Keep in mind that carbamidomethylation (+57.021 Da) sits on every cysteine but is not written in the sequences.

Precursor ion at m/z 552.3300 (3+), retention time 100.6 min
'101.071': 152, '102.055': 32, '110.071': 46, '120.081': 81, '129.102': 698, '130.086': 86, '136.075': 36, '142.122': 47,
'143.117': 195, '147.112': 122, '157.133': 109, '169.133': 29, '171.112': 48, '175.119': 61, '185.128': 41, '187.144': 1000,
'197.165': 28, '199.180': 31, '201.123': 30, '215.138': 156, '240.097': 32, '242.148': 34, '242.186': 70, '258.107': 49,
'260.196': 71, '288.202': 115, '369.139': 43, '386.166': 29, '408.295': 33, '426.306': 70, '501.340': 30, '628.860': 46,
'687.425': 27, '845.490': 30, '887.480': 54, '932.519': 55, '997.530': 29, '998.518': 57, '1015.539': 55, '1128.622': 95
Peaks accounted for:
101.07,immonium Q
102.06,immonium E
129.10,y1-H2O
130.09,y1-NH3
147.11,y1
157.13,internal LA-CO
185.13,internal LA
187.14,y3++
215.14,b2
240.10,internal QE-H2O
242.15,internal LQ
242.19,y2-H2O
258.11,internal QE
260.20,y2
386.17,internal QEQ
426.31,internal LALK
501.34,y4
628.86,y10++
887.48,y7
997.53,y8-H2O
998.52,y8-NH3
1015.54,y8
1128.62,y9
Peptide: TLALKLQEQEQLLK
Confidence in the match: near certain, 99%
PTMs: none
Formula: C74H131N19O23
Neutral mass: 1653.968 Da
Stretches of unproven order: T1-L2, A3-L4, E8-E10

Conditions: Sample organism: Homo sapiens. Sample details: material: peripheral blood mononuclear cells; treatment: inflammatory stimulation; extract: cytoplasmic protein fraction; method: Q Exactive, shotgun LC-MS/MS. enzyme=trypsin. Fragmented using HCD.